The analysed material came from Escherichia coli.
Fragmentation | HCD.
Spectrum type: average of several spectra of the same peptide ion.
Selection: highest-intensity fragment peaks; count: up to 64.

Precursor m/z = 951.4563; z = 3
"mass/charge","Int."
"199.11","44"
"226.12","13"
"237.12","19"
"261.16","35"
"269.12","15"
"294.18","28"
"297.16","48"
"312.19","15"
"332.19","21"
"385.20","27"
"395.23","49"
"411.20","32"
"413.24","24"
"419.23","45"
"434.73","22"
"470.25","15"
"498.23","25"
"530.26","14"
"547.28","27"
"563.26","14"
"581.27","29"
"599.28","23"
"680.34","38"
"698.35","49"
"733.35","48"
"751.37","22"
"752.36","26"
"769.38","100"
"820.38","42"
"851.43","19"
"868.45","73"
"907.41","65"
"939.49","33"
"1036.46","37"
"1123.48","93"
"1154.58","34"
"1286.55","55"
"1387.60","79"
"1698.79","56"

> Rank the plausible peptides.
PAQNSTVAVASQPTITYSESSGEQSANK
Confidence: 0.99
Also possible: none

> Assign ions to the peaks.
261.16 → y2 +NK
332.19 → y3 +A
419.23 → y4 +S
547.28 → y5 +Q
733.35 → y7 +GE
820.38 → y8 +S
907.41 → y9 +S
1036.46 → y10 +E
1123.48 → y11 +S
1286.55 → y12 +Y
1387.60 → y13 +T
1698.79 → y16 +PTI
297.16 → b3 +PAQ
411.20 → b4 +N
498.23 → b5 +S
599.28 → b6 +T
698.35 → b7 +V
769.38 → b8 +A
868.45 → b9 +V
939.49 → b10 +A
1154.58 → b12 +SQ
530.26 → y5-NH3
581.27 → b6-H2O
680.34 → b7-H2O
751.37 → b8-H2O
752.36 → b8-NH3
851.43 → b9-NH3
199.11 → PT internal
226.12 → QP internal
294.18 → PTI-H2O internal
312.19 → PTI internal
413.24 → PTIT internal

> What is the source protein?
Murein hydrolase activator NlpD (nlpD, P0ADA3), residues 193 to 220.

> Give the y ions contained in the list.
y2, y3, y4, y5, y7, y8, y9, y10, y11, y12, y13 and y16.